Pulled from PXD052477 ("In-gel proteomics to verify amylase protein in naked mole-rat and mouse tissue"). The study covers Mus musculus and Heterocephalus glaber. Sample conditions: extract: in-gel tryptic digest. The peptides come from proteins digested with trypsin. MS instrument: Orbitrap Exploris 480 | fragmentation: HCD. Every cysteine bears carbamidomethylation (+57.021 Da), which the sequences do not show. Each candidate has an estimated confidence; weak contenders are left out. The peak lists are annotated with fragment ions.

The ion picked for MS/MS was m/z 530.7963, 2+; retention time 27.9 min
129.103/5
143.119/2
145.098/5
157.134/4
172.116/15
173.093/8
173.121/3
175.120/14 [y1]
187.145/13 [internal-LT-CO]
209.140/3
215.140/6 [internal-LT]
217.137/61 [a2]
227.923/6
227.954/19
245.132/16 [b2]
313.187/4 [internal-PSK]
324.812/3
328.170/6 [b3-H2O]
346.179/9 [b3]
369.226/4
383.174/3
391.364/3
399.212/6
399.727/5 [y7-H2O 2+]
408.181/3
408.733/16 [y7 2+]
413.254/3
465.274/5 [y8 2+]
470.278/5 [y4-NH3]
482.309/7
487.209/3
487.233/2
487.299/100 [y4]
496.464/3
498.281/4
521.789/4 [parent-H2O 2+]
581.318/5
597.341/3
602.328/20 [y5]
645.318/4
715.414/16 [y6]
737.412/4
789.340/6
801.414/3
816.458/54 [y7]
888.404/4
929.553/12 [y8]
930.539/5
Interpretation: MLTIN(+0.98)PSKR (99%)
Intensity explained: 71%; Bonds covered: 6 of 8; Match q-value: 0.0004